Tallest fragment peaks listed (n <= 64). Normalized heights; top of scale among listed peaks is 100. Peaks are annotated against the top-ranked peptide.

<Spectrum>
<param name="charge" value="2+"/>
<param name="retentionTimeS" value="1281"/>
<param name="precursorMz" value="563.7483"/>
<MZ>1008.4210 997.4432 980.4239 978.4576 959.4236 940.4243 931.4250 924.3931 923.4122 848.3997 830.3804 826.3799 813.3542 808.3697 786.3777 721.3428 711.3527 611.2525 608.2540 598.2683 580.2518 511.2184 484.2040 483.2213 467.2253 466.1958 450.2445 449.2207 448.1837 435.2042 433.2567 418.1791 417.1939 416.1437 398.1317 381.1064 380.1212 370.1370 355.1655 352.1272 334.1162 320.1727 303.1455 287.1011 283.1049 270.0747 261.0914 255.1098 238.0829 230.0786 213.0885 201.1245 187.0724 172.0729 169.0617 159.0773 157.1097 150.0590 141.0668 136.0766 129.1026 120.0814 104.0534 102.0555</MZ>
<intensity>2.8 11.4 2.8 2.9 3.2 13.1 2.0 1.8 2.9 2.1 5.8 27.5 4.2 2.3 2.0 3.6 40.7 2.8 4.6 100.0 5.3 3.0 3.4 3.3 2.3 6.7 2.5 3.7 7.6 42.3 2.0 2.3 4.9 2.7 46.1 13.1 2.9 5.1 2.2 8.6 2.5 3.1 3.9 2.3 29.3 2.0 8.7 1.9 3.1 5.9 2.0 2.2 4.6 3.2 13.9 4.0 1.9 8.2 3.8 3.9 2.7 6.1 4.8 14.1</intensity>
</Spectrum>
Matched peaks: 150.06 y1 +M, 435.20 y3 +RE, 598.27 y4 +Y, 711.35 y5 +L, 826.38 y6 +D, 940.42 y7 +N, 997.44 y8 +G, 187.07 b2 +EG, 416.14 b4 +ND, 848.40 b7 +LYR, 261.09 y2-H2O, 417.19 y3-H2O, 418.18 y3-NH3, 580.25 y4-H2O, 808.37 y6-H2O, 980.42 y8-NH3, 169.06 b2-H2O, 283.10 b3-H2O, 398.13 b4-H2O, 511.22 b5-H2O, 830.38 b7-H2O, 959.42 b8-H2O, 102.06 a1, 159.08 a2, 172.07 internal GN, 230.08 internal ND, 287.10 internal GND, 320.17 internal YR, 433.26 internal LYR, 104.05 imm M, 136.08 imm Y
Likeliest peptide: EGNDLYREM
Estimated confidence: 99%
Chemical formula: C46H71N13O18S
Calculated monoisotopic mass: 1125.4761 Da
Error: +5.3 ppm
Backbone bonds with an ion: 8 of 8
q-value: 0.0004
Observed mass: 1125.482 Da

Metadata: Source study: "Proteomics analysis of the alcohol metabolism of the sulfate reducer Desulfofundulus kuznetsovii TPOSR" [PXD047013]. Organism(s): Desulfofundulus sp. TPOSR. Protein cleavage by trypsin. These are HCD spectra acquired on Orbitrap Exploris 480.